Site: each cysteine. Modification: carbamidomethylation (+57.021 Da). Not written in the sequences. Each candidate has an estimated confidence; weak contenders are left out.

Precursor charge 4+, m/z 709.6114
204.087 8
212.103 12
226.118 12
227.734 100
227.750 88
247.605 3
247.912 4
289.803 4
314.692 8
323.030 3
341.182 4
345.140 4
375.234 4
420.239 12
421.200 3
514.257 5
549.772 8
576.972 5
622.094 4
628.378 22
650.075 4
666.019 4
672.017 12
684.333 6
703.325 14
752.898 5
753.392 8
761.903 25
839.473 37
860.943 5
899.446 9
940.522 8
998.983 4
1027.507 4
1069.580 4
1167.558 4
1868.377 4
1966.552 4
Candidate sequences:
#1 TGTVTQDPVQASQPQTQQTPNPGVSLR: 0.90
Formula: C118H195N37O44 | Calculated monoisotopic mass: 2834.4159 Da | Share of listed intensity explained: 37% | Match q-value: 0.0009
Peak labels: 375.23 = y3, 628.38 = y6, 314.69 = y6^2, 839.47 = y8, 420.24 = y8^2, 940.52 = y9, 761.90 = y14^2, 703.33 = b7, 899.45 = b9, 1027.51 = b10, 752.90 = y14-H2O^2, 753.39 = y14-NH3^2, 860.94 = y16-NH3^2, 341.18 = b4-H2O, 1167.56 = b12-H2O, 345.14 = internal TQD, 684.33 = internal PQTQQT

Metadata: The proteins had been digested by trypsin. Fragmentation method: HCD.